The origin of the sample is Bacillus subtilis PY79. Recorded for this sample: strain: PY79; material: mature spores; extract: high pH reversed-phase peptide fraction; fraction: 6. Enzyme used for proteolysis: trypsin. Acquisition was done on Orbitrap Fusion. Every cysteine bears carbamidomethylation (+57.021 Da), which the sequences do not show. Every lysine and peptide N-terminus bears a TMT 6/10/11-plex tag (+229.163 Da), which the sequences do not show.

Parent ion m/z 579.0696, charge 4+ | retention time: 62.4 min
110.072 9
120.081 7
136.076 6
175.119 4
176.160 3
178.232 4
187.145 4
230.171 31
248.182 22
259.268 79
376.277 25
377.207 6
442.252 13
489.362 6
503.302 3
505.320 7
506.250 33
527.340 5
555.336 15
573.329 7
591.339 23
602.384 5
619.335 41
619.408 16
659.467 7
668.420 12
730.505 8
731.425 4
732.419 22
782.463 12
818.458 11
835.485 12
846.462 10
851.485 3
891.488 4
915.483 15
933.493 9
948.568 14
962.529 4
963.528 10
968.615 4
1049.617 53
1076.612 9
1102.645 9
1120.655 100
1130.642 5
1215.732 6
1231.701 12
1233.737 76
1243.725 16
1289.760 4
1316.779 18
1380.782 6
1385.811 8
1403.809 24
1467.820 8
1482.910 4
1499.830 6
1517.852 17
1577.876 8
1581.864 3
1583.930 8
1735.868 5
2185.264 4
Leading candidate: M[+15.9949]EILNSM[+15.9949]LATLSESRK (confidence 99%)
Chemical formula: C92[13C]8H175N23[15N]2O32S2 | Monoisotopic mass: 2312.2485 Da | Matched intensity: 69% | Backbone bonds with an ion: 13 of 15 | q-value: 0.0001 | Protein's organism: Bacillus subtilis | Order not shown by the fragments: S12-E13, S14-R15
What each peak is: 230.171 -> whole tag, 376.277 -> y1, 377.207 -> b1, 442.252 -> b2-CH4SO, 506.250 -> b2, 555.336 -> b3-CH4SO, 591.339 -> a3, 602.384 -> y3-NH3, 619.335 -> b3, 619.408 -> y3, 668.420 -> b4-CH4SO, 731.425 -> y4-NH3, 732.419 -> b4, 782.463 -> b5-CH4SO, 818.458 -> y5-NH3, 835.485 -> y5, 846.462 -> b5, 915.483 -> b6-H2O, 933.493 -> b6, 948.568 -> y6, 1049.617 -> y7, 1102.645 -> y8-H2O, 1120.655 -> y8, 1215.732 -> y9-H2O, 1233.737 -> y9, 1316.779 -> y10-CH4SO, 1380.782 -> y10, 1403.809 -> y11-CH4SO, 1467.820 -> y11, 1517.852 -> y12-CH4SO, 1581.864 -> y12